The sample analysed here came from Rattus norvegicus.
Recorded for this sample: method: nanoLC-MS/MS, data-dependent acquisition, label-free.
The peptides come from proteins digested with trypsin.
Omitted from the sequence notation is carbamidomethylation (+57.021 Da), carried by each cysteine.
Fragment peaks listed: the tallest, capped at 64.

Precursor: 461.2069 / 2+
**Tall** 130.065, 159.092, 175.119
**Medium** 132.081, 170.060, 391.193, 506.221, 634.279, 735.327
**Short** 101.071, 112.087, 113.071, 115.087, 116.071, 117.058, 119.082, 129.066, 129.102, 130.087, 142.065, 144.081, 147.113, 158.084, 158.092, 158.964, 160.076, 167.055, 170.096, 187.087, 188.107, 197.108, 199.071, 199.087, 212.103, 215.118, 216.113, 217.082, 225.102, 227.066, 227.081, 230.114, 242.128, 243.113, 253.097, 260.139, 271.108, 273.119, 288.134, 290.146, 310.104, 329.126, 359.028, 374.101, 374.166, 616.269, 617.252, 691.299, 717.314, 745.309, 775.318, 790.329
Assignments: y1 +R (175.119); y2 +D (290.146); y3 +T (391.193); y4 +D (506.221); y5 +Q (634.279); y6 +T (735.327); b2 +WT (288.134); y1-NH3 (158.092); y2-NH3 (273.119); y3-NH3 (374.166); y5-H2O (616.269); y5-NH3 (617.252); y6-H2O (717.314); a2 (260.139); int(DT-H2O) (199.071); int(TQ-H2O) (212.103); int(DT) (217.082); int(TQ) (230.114); Q immonium (101.071); R-NH3 immonium (112.087); W immonium (159.092)
Potential peptides:
#1 WTQDTDR	99%
Mods: none
Molecular formula: C38H56N12O15
Explained intensity: 54%
Organism: Rattus norvegicus
Precursor neutral mass: 920.399 Da